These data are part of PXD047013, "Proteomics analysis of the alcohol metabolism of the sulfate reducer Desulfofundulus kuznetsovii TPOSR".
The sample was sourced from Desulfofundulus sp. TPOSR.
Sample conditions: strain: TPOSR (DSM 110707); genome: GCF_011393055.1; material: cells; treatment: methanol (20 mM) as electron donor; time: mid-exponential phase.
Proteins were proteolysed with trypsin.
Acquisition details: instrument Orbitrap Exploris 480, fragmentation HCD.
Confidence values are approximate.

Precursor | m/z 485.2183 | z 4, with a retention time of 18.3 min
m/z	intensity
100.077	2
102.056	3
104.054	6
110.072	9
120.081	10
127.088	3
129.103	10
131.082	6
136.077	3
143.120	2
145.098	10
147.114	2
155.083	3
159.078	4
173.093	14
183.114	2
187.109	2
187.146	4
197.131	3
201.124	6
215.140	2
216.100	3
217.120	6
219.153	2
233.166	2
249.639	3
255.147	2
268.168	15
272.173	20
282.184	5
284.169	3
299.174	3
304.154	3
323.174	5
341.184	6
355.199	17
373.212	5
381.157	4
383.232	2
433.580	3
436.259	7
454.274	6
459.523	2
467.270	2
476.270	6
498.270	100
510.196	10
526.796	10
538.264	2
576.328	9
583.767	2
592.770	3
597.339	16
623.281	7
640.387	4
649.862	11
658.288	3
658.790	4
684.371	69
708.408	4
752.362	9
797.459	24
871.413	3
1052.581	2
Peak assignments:
Imm-E	102.06
Imm-M	104.05
Imm-H	110.07
y1-H2O	129.10
Imm-Y	136.08
y1	147.11
y2	284.17
b3	381.16
b4	510.20
y9-H2O++	583.77
y9++	592.77
b5	623.28
y10++	658.29
y10++ 13C	658.79
y6-NH3	752.36
Candidate: HQDELMDNWHNAYHK (prob. 60%)
Measured neutral mass: 1936.844 Da